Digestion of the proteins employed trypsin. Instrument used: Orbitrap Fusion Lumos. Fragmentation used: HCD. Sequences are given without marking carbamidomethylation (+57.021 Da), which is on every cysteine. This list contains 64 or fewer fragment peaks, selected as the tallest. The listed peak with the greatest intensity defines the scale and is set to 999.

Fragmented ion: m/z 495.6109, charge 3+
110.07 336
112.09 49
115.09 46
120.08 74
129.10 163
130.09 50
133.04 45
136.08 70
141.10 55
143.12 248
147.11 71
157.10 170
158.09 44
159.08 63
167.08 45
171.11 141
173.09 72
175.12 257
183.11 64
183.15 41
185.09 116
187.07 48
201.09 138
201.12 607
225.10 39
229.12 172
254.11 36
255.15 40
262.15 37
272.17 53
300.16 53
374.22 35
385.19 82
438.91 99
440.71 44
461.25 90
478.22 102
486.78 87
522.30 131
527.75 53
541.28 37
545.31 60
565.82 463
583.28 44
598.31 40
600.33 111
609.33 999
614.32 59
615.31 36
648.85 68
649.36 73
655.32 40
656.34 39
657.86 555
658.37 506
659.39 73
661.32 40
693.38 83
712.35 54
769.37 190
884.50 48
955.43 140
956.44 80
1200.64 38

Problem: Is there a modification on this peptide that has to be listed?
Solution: The answer is no.

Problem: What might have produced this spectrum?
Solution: VAPSSAASRPVLSSR
Confidence: 99%

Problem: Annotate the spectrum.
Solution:
112.09 → R-NH3 immonium
143.12 → a2
157.10 → internal-PS-CO
158.09 → y1-NH3
159.08 → internal-SA
167.08 → internal-PS-H2O
171.11 → b2
175.12 → y1
183.11 → internal-LS-H2O
185.09 → internal-PS
201.12 → internal-LS
262.15 → y2
438.91 → y13^3+
486.78 → y9^2+
522.30 → y10^2+
565.82 → y11^2+
600.33 → y12-H2O^2+
609.33 → y12^2+
648.85 → y13-H2O^2+
649.36 → y13-H2O^2+ iso1
657.86 → y13^2+
693.38 → y14^2+
884.50 → y8-NH3
1200.64 → y12-NH3
Probably mixed in: DLAEVGEGGGHSQAR (3+), giving b2 229.12, b3 300.16, y3 374.22, y4 461.25, y5 598.31, y6 655.32, y7 712.35, y8 769.37